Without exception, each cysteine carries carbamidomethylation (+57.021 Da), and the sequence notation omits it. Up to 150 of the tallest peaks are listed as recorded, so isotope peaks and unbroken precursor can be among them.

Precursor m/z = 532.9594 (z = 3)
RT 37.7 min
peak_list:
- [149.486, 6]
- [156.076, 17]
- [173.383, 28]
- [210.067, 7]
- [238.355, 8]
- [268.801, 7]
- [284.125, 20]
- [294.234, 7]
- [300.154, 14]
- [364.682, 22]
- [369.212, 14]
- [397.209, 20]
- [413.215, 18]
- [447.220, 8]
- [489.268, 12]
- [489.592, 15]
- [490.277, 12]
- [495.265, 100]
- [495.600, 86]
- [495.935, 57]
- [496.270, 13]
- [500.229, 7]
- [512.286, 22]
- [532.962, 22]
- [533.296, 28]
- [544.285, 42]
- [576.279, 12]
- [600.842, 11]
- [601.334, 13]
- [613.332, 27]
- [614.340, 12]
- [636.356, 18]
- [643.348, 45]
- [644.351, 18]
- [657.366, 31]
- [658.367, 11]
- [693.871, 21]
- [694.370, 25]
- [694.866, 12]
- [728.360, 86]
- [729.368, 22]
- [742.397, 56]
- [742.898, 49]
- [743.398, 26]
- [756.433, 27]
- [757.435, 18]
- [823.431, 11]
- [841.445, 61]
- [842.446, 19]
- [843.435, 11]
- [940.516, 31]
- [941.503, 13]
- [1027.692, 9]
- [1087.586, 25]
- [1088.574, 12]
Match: LPDALFVIDTVKEH (near certain)
Mods: none
Elemental formula: C74H117N17O22
Precursor error: +0.3 ppm
Intensity explained: 72%
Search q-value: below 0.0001
Taxon: Ferrimicrobium acidiphilum
Precursor neutral mass: 1595.856 Da
Peak identities: y1 = 156.076, int. PDA = 284.125, int. DAL = 300.154, y6++ = 364.682, a4 = 369.212, b4 = 397.209, y3 = 413.215, y4-NH3 = 495.265, y4-NH3 isotope = 496.270, y4 = 512.286, parent+++ = 532.962, parent+++ isotope = 533.296, y10++ = 600.842, y5 = 613.332, y5 isotope = 614.340, y11++ = 636.356, int. PDALFV = 643.348, int. PDALFV isotope = 644.351, b6 = 657.366, b6 isotope = 658.367, y12++ = 693.871, y12++ isotope = 694.370, y12++ 2nd isotope = 694.866, y6 = 728.360, y6 isotope = 729.368, y13++ = 742.397, y13++ isotope = 742.898, y13++ 2nd isotope = 743.398, b7 = 756.433, b7 isotope = 757.435, y7-H2O = 823.431, y7 = 841.445, y7 isotope = 842.446, y8 = 940.516, y9 = 1087.586

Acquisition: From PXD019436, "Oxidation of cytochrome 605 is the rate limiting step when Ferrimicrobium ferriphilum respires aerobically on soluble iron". Sampled organism(s): Ferrimicrobium acidiphilum DSM 19497. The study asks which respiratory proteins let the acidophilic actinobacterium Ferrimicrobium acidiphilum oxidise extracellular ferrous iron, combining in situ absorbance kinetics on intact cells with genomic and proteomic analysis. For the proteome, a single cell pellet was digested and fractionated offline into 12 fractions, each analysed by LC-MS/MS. Experimental condition: strain: DSM 19497; material: cells. Peptides were generated by digestion with trypsin. Instrument = Orbitrap Fusion; fragmentation = HCD.